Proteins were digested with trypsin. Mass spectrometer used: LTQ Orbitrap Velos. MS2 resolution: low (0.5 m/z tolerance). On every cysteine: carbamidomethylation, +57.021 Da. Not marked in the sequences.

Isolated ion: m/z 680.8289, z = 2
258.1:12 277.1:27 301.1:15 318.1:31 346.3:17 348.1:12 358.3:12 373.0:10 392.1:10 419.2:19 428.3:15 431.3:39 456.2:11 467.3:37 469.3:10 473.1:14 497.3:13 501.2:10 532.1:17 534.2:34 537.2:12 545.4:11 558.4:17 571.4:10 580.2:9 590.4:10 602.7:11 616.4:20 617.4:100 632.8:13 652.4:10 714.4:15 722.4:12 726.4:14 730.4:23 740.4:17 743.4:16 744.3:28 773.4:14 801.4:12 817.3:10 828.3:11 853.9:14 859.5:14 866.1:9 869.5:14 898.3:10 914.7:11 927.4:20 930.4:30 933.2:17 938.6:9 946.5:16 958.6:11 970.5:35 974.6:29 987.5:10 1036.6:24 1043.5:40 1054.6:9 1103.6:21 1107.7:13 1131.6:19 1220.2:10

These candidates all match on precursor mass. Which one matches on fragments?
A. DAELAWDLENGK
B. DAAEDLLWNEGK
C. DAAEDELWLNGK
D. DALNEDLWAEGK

DAAEDELWLNGK, labeled C. How many b and y ions match? 5 for A, 6 for B, 11 for C and 1 for D.

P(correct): 0.99
Peak labels: 617.4 (y5); 1043.5 (b9); 431.3 (y4); 318.1 (y3); 930.4 (b8); 974.6 (y8); 744.3 (b7); 730.4 (y6); 1103.6 (y9); 726.4 (b7-H2O); 859.5 (y7); 258.1 (b3)